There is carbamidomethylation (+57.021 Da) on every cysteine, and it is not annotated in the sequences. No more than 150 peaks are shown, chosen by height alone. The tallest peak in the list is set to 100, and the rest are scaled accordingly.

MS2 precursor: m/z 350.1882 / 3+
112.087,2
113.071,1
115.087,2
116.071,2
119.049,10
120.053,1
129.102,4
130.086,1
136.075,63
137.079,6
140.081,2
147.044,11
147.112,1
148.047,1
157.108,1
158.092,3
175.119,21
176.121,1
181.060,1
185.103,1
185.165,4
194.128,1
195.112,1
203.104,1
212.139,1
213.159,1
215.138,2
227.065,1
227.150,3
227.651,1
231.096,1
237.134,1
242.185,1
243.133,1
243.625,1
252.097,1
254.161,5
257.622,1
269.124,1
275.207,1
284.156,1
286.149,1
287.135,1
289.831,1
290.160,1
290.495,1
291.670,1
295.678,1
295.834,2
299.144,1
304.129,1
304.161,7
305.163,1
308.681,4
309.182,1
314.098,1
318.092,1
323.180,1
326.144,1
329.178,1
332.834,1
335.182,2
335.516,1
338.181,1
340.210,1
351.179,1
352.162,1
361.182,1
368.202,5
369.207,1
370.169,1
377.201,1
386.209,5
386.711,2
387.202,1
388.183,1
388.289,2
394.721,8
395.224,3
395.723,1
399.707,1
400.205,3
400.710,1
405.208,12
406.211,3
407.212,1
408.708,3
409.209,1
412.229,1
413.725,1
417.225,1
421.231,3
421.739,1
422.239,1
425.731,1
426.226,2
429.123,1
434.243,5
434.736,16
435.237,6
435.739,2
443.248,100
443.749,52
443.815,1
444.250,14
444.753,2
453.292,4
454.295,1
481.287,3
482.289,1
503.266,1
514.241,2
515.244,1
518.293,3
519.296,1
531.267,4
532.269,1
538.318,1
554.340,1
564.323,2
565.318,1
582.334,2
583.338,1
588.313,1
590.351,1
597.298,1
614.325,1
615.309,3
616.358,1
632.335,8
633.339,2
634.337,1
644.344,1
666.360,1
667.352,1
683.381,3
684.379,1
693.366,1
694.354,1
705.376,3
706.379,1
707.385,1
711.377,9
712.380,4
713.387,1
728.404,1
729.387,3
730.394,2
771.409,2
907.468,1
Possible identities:
  YPRNLTER, 0.99
Modifications: none; Calculated monoisotopic mass: 1047.5461 Da; Share of listed intensity explained: 76%; Bond coverage: 7 of 7; Protein match: FAS-associated death domain protein (FADD, Q13158); Protein positions: 133-140; Observed mass: 1047.543 Da; Order not shown by the fragments: none
Peak annotations:
443.248 → y7^2+
136.075 → Y immonium
443.749 → y7^2+ 13C
175.119 → y1
434.736 → y7-17^2+
444.250 → y7^2+ 13C2
405.208 → y3
711.377 → int PRNLTE
632.335 → y5
394.721 → y6^2+
304.161 → y2
435.237 → y7-17^2+ 13C
137.079 → Y immonium 13C
434.243 → y7-18^2+
386.209 → y6-17^2+
254.161 → int PR
368.202 → int PRN
712.380 → int PRNLTE 13C
531.267 → b4
158.092 → y1-17
395.224 → y6^2+ 13C
518.293 → y4
615.309 → y5-17
406.211 → y3 13C
481.287 → int PRNL
215.138 → int LT
633.339 → y5 13C
771.409 → y6-17
112.087 → R-17 immonium
386.711 → y6-17^2+ 13C
514.241 → b4-17
435.739 → y7-17^2+ 13C2
444.753 → y7^2+ 13C3
582.334 → int PRNLT
295.834 → y7^3+
305.163 → y2 13C
532.269 → b4 13C
387.202 → y3-18
287.135 → y2-17
286.149 → y2-18
614.325 → y5-18
231.096 → int TE
176.121 → y1 13C
482.289 → int PRNL 13C
583.338 → int PRNLT 13C
395.723 → y6^2+ 13C2
519.296 → y4 13C
157.108 → y1-18
417.225 → b3
713.387 → int PRNLTE 13C2
203.104 → int TE-28
369.207 → int PRN 13C
644.344 → b5
388.183 → y3-17
329.178 → int NLT
634.337 → y5 13C2
616.358 → a5
407.212 → y3 13C2
515.244 → b4-17 13C
257.622 → b4-17^2+

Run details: Origin (species): Homo sapiens. Proteins were proteolysed with trypsin. Fragmentation type: HCD.